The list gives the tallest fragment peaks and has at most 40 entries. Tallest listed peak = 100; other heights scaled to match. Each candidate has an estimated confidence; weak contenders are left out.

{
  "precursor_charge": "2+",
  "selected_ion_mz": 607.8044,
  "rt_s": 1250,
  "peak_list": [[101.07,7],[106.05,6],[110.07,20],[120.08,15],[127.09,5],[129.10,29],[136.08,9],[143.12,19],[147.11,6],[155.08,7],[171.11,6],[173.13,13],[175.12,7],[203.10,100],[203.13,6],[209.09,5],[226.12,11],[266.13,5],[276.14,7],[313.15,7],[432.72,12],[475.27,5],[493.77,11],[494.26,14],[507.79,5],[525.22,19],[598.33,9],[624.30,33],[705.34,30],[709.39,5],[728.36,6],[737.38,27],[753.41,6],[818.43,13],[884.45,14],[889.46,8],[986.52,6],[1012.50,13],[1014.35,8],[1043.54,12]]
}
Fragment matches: imm Q (101.07), y1 (106.05), imm H (110.07), imm F (120.08), y2 (203.10), int(QP) (226.12), int(QH) (266.13), int(FQ) (276.14), y3-H2O (313.15), b4 (525.22), b5 (624.30), a6 (709.39), b6 (737.38), y7 (818.43), b7 (884.45), b8 (1012.50)
Match: MQHQVIFQPS
Estimated confidence: 0.99
Mods: none
Calculated monoisotopic mass: 1213.5914 Da
Error: +2.4 ppm
Explained intensity: 55%
Precursor neutral mass: 1213.594 Da
Termini: one end was not made by the enzyme
Residues whose order the peaks leave open: M1-H3

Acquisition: Sample species: Desulfofundulus sp. TPOSR. Sample details: strain: TPOSR (DSM 110707); genome: GCF_011393055.1; material: cells; treatment: methanol (20 mM) as electron donor; time: mid-exponential phase. Protein cleavage by trypsin. Run on Orbitrap Exploris 480, fragmented with HCD.